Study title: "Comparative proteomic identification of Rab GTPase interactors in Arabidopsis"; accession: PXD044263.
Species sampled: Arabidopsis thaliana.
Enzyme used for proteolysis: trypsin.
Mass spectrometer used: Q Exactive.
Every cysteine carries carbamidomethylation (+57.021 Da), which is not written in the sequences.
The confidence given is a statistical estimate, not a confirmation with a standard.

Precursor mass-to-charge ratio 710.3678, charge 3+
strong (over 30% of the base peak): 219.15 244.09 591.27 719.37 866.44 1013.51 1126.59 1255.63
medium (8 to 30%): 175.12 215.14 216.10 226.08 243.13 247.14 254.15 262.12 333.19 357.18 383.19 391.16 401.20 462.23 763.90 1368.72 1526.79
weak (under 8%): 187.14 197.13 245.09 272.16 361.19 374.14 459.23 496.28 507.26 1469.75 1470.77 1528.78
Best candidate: VFNELGTLEIFFKEETGR (confidence 99%)
Mods: none; Formula: C98H149N23O30; Theoretical neutral mass: 2128.0841 Da; Mass error: -1.2 ppm; Intensity explained: 96%; Bond coverage: 14 of 17; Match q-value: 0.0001; Observed mass: 2128.082 Da; Residues whose order the peaks leave open: V1-F2, E4-L5, T16-G17
Annotation:
175.12 → y1+ +R
333.19 → y3+ +TG
462.23 → y4+ +E
591.27 → y5+ +E
719.37 → y6+ +K
866.44 → y7+ +F
1013.51 → y8+ +F
507.26 → y8++
1126.59 → y9+ +I
1255.63 → y10+ +E
1368.72 → y11+ +L
1469.75 → y12+ +T
1526.79 → y13+ +G
763.90 → y13++
247.14 → b2+ +VF
361.19 → b3+ +N
219.15 → a2+
187.14 → int(TL-CO)
197.13 → int(TL-H2O)
215.14 → int(TL)
216.10 → int(NE-CO)
226.08 → int(NE-H2O)
243.13 → int(EL)
244.09 → int(NE)
254.15 → int(LGT-H2O)
262.12 → int(FN)
272.16 → int(LGT)
357.18 → int(NEL)
391.16 → int(FNE)
401.20 → int(ELGT)
1470.77 → y12+ 13C